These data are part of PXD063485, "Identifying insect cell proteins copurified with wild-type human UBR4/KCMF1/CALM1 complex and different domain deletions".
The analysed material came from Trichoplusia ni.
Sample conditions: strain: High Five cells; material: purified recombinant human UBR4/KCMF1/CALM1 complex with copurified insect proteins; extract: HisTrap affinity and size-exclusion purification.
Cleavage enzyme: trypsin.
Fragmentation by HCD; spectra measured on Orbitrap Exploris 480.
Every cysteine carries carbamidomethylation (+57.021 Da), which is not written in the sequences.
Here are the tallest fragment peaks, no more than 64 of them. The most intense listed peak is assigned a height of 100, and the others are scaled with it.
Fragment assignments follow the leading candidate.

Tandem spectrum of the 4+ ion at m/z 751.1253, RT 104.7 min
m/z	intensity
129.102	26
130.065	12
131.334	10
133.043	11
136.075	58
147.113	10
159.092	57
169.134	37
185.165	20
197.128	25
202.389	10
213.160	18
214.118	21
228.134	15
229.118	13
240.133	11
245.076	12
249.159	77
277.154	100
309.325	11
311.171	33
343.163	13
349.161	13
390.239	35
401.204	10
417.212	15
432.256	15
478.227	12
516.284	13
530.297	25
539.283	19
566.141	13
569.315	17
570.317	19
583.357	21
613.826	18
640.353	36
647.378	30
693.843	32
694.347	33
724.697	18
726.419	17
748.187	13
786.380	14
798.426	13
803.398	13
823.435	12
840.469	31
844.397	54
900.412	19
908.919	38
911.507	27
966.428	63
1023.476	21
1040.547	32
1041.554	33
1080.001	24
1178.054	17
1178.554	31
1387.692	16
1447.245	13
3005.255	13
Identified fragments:
* 147.11 = y1 +K
* 432.26 = y3 +ER
* 569.32 = y4 +H
* 640.35 = y5 +A
* 840.47 = y7 +SI
* 911.51 = y8 +A
* 1040.55 = y9 +E
* 570.32 = y10++ +V
* 613.83 = y11++ +S
* 693.84 = y12++ +C
* 844.40 = y14++ +WD
* 908.92 = y15++ +E
* 966.43 = y16++ +D
* 1080.00 = y18++ +NL
* 1178.05 = y20++ +PV
* 277.15 = b2 +LY
* 390.24 = b3 +L
* 647.38 = b6 +VSA
* 129.10 = y1-H2O
* 823.44 = y7-NH3
* 900.41 = y15-NH3++
* 726.42 = b7-H2O
* 249.16 = a2
* 169.13 = PV-CO internal
* 185.17 = LV-CO internal
* 197.13 = PV internal
* 213.16 = LV internal
* 214.12 = VN internal
* 228.13 = NL internal
* 229.12 = LD internal
* 245.08 = DE internal
* 311.17 = PVN internal
* 343.16 = NLD internal
* 401.20 = EASI internal
* 539.28 = PVNLD internal
* 133.04 = immonium C(cam)
* 136.08 = immonium Y
* 159.09 = immonium W
* 694.35 = y12++ isotope
* 1041.55 = y9 isotope
* 1178.55 = y20++ isotope
Candidate: LYLVSAPVNLDEWDCSVEASIAHERK - very high
Modified residues: only the fixed ones; Elemental formula: C132H205N35O43S; Organism: Trichoplusia ni